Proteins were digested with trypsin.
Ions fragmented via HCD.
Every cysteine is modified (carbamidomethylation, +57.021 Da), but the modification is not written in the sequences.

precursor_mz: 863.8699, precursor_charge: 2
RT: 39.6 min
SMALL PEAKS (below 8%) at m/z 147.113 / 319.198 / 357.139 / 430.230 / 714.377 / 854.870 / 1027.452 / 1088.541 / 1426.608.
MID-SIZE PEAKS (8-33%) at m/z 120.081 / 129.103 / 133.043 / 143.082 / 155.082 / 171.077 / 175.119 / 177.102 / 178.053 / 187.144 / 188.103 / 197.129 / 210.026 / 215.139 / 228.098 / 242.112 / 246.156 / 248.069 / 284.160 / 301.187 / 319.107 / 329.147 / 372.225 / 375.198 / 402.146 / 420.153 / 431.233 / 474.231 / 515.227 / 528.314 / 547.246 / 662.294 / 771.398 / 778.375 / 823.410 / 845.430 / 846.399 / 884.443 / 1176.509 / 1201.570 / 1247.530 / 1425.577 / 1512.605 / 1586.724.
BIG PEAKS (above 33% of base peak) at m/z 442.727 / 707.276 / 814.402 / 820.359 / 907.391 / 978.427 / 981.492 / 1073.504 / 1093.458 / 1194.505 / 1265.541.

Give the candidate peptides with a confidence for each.
LTSCATN(deam)ASICGDEAR (99%)

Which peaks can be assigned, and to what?
133.04 (imm C(cam)), 175.12 (y1), 187.14 (a2), 197.13 (b2-H2O), 215.14 (b2), 246.16 (y2), 248.07 (internal SC), 284.16 (b3-H2O), 319.11 (internal SCA), 375.20 (y3), 420.15 (internal TSCA), 515.23 (b5-H2O), 547.25 (y5), 707.28 (y6), 854.87 (precursor-H2O^2+), 978.43 (y9), 1093.46 (y10), 1194.51 (y11), 1247.53 (y12-H2O), 1265.54 (y12), 1425.58 (y13), 1512.61 (y14)